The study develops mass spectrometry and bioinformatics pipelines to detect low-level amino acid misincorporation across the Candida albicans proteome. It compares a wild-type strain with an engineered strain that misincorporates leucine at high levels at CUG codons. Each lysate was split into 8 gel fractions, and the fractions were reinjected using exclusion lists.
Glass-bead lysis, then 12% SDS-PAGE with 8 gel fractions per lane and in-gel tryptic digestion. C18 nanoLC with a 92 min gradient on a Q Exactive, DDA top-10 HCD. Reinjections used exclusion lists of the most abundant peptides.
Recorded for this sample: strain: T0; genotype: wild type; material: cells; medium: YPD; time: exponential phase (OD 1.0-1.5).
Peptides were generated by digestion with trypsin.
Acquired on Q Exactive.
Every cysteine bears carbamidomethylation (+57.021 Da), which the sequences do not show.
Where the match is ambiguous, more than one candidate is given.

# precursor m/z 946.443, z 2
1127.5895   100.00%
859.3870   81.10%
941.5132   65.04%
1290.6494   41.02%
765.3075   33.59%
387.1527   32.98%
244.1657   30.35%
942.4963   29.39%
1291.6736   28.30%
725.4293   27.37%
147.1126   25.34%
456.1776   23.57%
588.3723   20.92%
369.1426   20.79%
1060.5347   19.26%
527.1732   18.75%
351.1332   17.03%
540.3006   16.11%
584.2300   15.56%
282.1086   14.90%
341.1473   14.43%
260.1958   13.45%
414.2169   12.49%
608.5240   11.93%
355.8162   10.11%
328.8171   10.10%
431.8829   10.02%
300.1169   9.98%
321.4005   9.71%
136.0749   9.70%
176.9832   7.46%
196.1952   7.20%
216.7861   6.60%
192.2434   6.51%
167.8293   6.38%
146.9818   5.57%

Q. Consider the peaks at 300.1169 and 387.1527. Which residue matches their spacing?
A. Observed difference: 87.0358. Matching residue: serine (S). Residue mass: 87.0320.

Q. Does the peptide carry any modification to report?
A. Yes, as follows: cyclisation to pyroglutamate on the N-terminus.

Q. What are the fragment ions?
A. 147.1126 y1, 260.1958 y2, 588.3723 y5, 725.4293 y6, 941.5132 y8, 1127.5895 y9, 1290.6494 y10, 300.1169 b3, 387.1527 b4, 765.3075 b7, 282.1086 b3-H2O, 369.1426 b4-H2O, 456.1776 b5-H2O, 584.2300 b6-H2O, 136.0749 imm. Y

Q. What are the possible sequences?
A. (pyro)-QSTSSQYWSEHSQIIK
Conf.: 99%
Lower-ranked matches: none found

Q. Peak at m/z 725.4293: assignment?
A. m/z 725.4293 = y6; the last 6 residues (HSQIIK), charge 1+.

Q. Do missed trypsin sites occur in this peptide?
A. Count: 0.

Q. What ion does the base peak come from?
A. Ion: y9. m/z: 1127.5895. Corresponds to the last 9 residues (WSEHSQIIK), charge 1+.